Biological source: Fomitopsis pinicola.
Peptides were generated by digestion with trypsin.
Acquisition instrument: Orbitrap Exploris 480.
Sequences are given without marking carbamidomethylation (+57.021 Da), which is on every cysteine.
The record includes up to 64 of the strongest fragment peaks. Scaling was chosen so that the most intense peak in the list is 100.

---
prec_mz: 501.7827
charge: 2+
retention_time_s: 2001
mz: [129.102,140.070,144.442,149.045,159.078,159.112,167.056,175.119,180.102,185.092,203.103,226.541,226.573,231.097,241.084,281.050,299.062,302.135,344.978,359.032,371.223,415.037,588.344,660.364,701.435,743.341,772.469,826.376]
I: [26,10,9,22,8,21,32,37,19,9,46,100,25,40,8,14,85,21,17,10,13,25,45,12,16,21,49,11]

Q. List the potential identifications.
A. {"TEALTQALR": "high"}

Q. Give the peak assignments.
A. y1 175.119, y5 588.344, y6 701.435, y7 772.469, b2 231.097, b3 302.135, a2 203.103

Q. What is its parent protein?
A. RuvB-like helicase (DAEQUDRAFT_699526, A0A165L4T0, Daedalea quercina), residues 115 to 123; the same sequence is also encoded elsewhere (other genes: 1).